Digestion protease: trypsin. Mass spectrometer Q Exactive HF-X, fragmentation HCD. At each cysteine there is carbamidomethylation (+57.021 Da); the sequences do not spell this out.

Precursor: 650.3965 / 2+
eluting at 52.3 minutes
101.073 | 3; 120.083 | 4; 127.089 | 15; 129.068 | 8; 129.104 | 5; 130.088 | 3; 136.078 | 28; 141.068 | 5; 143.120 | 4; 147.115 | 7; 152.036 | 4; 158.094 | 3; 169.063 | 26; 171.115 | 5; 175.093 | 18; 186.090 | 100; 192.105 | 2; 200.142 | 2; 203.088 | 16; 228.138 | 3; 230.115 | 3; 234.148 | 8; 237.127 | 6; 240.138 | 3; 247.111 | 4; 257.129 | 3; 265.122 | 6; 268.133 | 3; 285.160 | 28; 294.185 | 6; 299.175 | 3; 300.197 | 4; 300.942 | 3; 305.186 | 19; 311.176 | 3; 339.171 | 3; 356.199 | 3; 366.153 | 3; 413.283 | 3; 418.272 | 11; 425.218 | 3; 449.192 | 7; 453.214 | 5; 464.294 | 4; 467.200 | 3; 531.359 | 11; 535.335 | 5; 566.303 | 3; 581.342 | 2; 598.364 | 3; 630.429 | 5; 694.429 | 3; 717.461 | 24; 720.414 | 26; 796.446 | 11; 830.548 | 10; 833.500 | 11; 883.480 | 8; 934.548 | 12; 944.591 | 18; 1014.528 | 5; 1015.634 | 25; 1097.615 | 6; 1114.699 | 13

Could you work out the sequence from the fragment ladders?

The neutral mass calculated from the precursor m/z 650.3965 and charge 2+ is 1298.778 Da.

Beginning at water plus a proton (19.018), read the y ions from the C-terminus:
y1 147.115: +128.097 = K
y2 234.148: +87.033 = S
y3 305.186: +71.038 = A
y4 418.272: +113.086 = L/I
y5 531.359: +113.087 = L/I
y6 630.429: +99.070 = V
y7 717.461: +87.032 = S
y8 830.548: +113.087 = L/I
y9 944.591: +114.043 = N
y10 1015.634: +71.043 = A
y11 1114.699: +99.065 = V
Subtracting the last y ion from MH+: 185.09 = perhaps A + N, or G + Q (order unknown)

From a start of one proton (1.007), the b ions read from the N-terminal end:
b2 186.090: +185.083 = perhaps A + N, or G + Q (order unknown)
b3 285.160: +99.070 = V
b4 356.199: +71.039 = A

Putting the steps together: [gap 185.083]VANLSVLLASK. This is not a full sequence. Each L may be isoleucine.

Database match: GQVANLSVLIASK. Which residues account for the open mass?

185.083 = GQ (calculated 185.080)
Peptide mass: 1298.756 Da (calculated).

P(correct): 99%
Peak assignments:
y1 147.115
y2 234.148
y3 305.186
y4 418.272
y5 531.359
y6 630.429
y7 717.461
y8 830.548
y9 944.591
y10 1015.634
y11 1114.699
b2 186.090
b3 285.160
b4 356.199
y1-H2O 129.104
y1-NH3 130.088
b2-NH3 169.063
b3-NH3 268.133
b4-NH3 339.171
b5-NH3 453.214
b6-NH3 566.303
a2 158.094
int. VA-CO 143.120
int. VA 171.115
int. QV-CO 200.142
int. QV 228.138
int. QVA 299.175
int. LSV 300.197
int. LSVL 413.283
Imm-Q 101.073
Likely interfering peptide: AMYTIGQAGLFK, 2+, precursor 650.35. Ions: b2 203.088, y2 294.185, b3 366.153, y4 464.294, b4 467.200, y5 535.335, y7 720.414, y8 833.500, y9 934.548, y10 1097.615